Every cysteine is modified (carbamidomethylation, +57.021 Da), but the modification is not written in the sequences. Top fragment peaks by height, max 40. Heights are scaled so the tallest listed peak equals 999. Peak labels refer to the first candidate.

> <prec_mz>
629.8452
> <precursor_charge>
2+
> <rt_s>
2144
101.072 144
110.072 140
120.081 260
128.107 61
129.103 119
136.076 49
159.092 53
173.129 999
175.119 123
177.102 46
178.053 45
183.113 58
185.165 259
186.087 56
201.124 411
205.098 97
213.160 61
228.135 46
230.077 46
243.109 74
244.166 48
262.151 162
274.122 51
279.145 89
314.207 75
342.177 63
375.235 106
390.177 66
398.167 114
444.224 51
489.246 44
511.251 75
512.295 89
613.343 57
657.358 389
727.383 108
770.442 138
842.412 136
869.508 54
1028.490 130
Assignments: 657.358 (y6), 770.442 (y7 +I), 869.508 (y8 +V), 205.098 (b2 +FG), 390.177 (b4 +GQ), 489.246 (b5 +V), 129.103 (y1-H2O), 177.102 (a2), 243.109 (internal GGQ), 342.177 (internal GGQV), 398.167 (internal PNGE), 511.251 (internal PNGEI), 101.072 (imm(Q)), 120.081 (imm(F))
Peptide: FGGQVIPNGEIK
P(correct): 90%
Other contenders: none
Calculated monoisotopic mass: 1257.6717 Da
Error: +3.3 ppm
Explained intensity: 32%
Cleavages seen: 4 of 11

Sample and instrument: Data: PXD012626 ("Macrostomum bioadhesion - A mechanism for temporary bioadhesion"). The sample material stems from Macrostomum lignano. Digestion enzyme: trypsin. Precursors were fragmented using HCD; instrument: Q Exactive.